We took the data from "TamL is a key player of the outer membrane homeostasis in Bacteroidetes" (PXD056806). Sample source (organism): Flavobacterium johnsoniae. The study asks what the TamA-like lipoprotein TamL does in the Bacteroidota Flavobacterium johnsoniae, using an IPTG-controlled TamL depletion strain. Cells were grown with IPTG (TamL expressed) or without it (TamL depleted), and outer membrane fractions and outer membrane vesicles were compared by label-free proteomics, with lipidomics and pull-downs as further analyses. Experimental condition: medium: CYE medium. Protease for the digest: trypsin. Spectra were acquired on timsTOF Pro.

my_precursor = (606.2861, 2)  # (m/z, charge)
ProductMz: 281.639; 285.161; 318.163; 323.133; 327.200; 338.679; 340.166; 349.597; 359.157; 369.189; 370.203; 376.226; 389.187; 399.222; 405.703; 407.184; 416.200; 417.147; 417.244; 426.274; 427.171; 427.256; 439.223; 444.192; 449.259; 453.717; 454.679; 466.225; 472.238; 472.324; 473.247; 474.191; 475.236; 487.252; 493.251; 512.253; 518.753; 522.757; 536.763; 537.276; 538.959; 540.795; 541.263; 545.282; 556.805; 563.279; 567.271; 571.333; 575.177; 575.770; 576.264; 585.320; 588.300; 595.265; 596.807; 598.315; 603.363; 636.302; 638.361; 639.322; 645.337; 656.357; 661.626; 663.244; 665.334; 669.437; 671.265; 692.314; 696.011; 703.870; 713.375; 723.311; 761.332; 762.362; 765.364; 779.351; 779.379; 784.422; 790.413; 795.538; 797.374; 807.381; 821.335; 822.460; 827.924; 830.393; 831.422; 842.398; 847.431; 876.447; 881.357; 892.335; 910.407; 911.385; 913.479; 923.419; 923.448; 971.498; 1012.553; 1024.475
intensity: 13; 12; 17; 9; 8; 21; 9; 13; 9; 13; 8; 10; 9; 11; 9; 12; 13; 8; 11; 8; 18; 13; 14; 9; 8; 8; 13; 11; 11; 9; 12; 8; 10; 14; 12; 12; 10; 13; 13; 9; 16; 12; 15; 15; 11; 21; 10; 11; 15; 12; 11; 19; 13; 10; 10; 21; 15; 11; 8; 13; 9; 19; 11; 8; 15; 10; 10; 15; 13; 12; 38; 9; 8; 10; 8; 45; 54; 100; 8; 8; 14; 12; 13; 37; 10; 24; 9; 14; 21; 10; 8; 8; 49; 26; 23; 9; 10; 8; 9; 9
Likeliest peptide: TSLMSEWETK
Conf.: strong, 90%
PTMs: none | Precursor error: +3.0 ppm | Intensity explained: 11% | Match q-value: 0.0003 | Residues whose order the peaks leave open: T1-S2, W7-K10
Explained peaks:
ion	m/z
y7	910.407
y6	779.351
y4	563.279
y4-H2O	545.282
y5	692.314
y8²⁺	512.253
y6-H2O	761.332